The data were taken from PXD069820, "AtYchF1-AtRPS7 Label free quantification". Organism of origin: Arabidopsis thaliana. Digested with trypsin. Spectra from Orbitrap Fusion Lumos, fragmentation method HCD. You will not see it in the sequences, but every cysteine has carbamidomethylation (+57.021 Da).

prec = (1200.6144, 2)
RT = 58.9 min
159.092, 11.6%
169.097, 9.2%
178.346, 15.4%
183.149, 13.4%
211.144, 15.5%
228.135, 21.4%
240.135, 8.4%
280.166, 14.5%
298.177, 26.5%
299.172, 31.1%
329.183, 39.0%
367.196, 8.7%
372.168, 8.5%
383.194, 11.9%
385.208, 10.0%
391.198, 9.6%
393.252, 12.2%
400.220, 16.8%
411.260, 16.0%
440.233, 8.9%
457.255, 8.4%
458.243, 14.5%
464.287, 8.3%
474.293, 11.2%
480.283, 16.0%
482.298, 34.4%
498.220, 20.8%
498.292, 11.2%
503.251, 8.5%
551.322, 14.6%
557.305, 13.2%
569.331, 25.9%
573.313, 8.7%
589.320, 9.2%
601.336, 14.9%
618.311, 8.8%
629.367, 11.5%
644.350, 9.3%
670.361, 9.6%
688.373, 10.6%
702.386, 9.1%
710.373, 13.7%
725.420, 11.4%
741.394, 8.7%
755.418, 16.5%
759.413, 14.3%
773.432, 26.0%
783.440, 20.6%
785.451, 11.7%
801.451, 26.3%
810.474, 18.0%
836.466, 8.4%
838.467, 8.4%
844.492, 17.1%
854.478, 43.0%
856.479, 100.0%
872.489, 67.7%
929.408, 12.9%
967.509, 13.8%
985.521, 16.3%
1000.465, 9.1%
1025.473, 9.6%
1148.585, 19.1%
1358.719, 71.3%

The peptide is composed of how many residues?
Its length is 21 residues.

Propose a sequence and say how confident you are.
INAWNSDQLPIYEPGLDDIVK
Confidence: high

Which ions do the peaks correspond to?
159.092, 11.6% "imm(W)"
169.097, 9.2% "?"
178.346, 15.4% "?"
183.149, 13.4% "?"
211.144, 15.5% "?"
228.135, 21.4% "b2"
240.135, 8.4% "?"
280.166, 14.5% "?"
298.177, 26.5% "?"
299.172, 31.1% "b3"
329.183, 39.0% "?"
367.196, 8.7% "?"
372.168, 8.5% "internal-NAW"
383.194, 11.9% "internal-PGLD"
385.208, 10.0% "?"
391.198, 9.6% "?"
393.252, 12.2% "?"
400.220, 16.8% "?"
411.260, 16.0% "?"
440.233, 8.9% "?"
457.255, 8.4% "?"
458.243, 14.5% "?"
464.287, 8.3% "?"
474.293, 11.2% "y4"
480.283, 16.0% "?"
482.298, 34.4% "?"
498.220, 20.8% "internal-PGLDD"
498.292, 11.2% "?"
503.251, 8.5% "internal-PIYE"
551.322, 14.6% "?"
557.305, 13.2% "?"
569.331, 25.9% "?"
573.313, 8.7% "?"
589.320, 9.2% "y5"
601.336, 14.9% "?"
618.311, 8.8% "?"
629.367, 11.5% "?"
644.350, 9.3% "?"
670.361, 9.6% "?"
688.373, 10.6% "?"
702.386, 9.1% "?"
710.373, 13.7% "?"
725.420, 11.4% "?"
741.394, 8.7% "?"
755.418, 16.5% "?"
759.413, 14.3% "?"
773.432, 26.0% "?"
783.440, 20.6% "?"
785.451, 11.7% "?"
801.451, 26.3% "?"
810.474, 18.0% "?"
836.466, 8.4% "?"
838.467, 8.4% "y8-H2O"
844.492, 17.1% "?"
854.478, 43.0% "?"
856.479, 100.0% "y8"
872.489, 67.7% "?"
929.408, 12.9% "b8"
967.509, 13.8% "y9-H2O"
985.521, 16.3% "y9"
1000.465, 9.1% "?"
1025.473, 9.6% "b9-NH3"
1148.585, 19.1% "y10"
1358.719, 71.3% "y12"

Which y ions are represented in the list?
y4, y5, y8, y9, y10 and y12.

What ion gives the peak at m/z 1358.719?
m/z 1358.719: y12, the last 12 residues (PIYEPGLDDIVK), charge 1+.

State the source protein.
UDP-glucose 6-dehydrogenase 4 (UGD4, Q9FM01), residues 39 to 59.

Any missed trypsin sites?
No.